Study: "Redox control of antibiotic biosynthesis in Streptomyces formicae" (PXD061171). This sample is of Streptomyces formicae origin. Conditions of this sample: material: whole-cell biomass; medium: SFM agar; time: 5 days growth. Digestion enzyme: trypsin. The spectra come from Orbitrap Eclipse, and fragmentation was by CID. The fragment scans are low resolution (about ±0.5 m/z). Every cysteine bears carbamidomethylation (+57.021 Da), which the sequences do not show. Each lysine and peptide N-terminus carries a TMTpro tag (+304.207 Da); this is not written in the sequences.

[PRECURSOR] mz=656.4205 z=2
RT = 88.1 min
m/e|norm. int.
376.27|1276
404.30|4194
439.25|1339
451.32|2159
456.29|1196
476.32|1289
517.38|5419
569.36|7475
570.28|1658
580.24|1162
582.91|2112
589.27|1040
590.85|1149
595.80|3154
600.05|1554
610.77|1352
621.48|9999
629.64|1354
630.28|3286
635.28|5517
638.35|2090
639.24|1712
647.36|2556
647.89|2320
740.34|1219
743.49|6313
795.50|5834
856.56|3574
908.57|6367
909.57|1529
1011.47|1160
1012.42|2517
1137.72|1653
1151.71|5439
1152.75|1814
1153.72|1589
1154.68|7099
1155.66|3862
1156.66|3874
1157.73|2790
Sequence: VLPELPALR
Estimated confidence: secure, 98%
Mods: only the fixed ones
Theoretical neutral mass: 1310.8247 Da
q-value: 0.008
Residues the ladder does not order: P3-E4, P6-L8
Assignments:
376.27 → a1
404.30 → b1
439.25 → y4-NH3
456.29 → y4
517.38 → b2
569.36 → y5
570.28 → y5 M+1
647.36 → prec-H2O²⁺
743.49 → b4
795.50 → y7
856.56 → b5
908.57 → y8
909.57 → y8 M+1
1137.72 → b8